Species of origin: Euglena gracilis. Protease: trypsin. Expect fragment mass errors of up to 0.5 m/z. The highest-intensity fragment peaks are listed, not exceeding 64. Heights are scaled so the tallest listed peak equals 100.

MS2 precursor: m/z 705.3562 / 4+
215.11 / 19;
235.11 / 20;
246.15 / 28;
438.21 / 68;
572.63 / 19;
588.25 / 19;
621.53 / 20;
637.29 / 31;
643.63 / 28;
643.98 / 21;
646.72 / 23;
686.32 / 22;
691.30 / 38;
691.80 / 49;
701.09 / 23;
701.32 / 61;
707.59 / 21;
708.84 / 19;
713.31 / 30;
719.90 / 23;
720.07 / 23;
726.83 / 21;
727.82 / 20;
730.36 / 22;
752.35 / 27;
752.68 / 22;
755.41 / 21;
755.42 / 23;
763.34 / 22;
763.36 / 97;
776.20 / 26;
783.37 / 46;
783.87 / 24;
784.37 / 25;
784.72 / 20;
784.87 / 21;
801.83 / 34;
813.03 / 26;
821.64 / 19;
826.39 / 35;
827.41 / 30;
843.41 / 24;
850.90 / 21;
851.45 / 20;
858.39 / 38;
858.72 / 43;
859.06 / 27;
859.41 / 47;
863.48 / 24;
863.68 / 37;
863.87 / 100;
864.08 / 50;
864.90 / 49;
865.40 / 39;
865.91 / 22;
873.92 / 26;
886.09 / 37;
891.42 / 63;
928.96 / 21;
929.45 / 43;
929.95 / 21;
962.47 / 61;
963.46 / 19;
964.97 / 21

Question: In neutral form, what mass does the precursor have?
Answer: Taking the proton mass 1.00728 off the m/z and then multiplying by 4 gives 2817.396 Da.

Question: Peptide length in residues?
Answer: Peptide length = 23 residues.

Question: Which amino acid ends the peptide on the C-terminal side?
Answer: That is lysine (K).

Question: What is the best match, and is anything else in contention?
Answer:
#1 WRDRFLFC[+57.0215]AEAIYKAQTETGEVK (99%)

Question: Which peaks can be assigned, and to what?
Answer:
* 246.15 = y2
* 691.30 = b10++
* 701.09 = prec-H2O++++
* 726.83 = b11++
* 763.36 = y7
* 783.37 = b12++
* 826.39 = y21+++
* 858.72 = b21+++
* 865.40 = b13++
* 891.42 = y8
* 929.45 = b14++
* 962.47 = y9
* 963.46 = y9 iso1

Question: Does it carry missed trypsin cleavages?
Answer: 3 missed: after R2, R4 and K14.

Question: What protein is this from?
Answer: Ribulose bisphosphate carboxylase large chain (rbcL, P00878), residues 214 to 236.

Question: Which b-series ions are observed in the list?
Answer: b10, b11, b12, b13, b14 and b21.

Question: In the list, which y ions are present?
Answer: y2, y7, y8, y9 and y21.